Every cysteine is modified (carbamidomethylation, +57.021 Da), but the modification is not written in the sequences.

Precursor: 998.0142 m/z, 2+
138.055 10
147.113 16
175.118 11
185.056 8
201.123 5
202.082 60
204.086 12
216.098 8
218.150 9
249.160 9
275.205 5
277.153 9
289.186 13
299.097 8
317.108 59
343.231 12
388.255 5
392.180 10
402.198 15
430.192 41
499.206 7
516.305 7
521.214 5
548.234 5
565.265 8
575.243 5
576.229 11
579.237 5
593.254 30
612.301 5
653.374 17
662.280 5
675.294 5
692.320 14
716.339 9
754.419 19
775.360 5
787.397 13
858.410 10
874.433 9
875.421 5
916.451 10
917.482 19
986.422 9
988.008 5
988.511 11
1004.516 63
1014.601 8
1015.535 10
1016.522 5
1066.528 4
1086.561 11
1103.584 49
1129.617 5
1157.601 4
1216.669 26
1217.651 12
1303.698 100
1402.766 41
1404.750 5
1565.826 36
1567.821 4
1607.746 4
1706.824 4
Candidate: NSDIYVSLVSYTHQVAAK
Conf.: 99%
Modifications: none | Elemental formula: C89H139N23O29 | Calculated monoisotopic mass: 1994.0109 Da | Intensity explained: 76% | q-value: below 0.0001 | Observed mass: 1994.014 Da | Order taken from the database: N1-S2, H13-Q14
Fragment annotation:
mz,ion
1303.698,y12
1004.516,y9
202.082,b2
317.108,b3
1103.584,y10
430.192,b4
1402.766,y13
1565.826,y14
593.254,b5
1216.669,y11
917.482,y8
754.419,y7
653.374,y6
147.113,y1
402.198,a4
692.320,b6
289.186,y3
576.229,b5-NH3
1086.561,y10-NH3
916.451,b17-NH3(2+)
392.180,internal-DIY
277.153,internal-IY
218.150,y2
249.160,internal-IY-CO
874.433,b8-H2O
185.056,b2-NH3
299.097,b3-H2O
575.243,b5-H2O
201.123,y2-NH3
675.294,b6-NH3
875.421,b8-NH3
388.255,y4
1706.824,b15

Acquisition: Organism(s): Nasonia vitripennis. The sample was digested using trypsin. Which instrument? Q Exactive HF.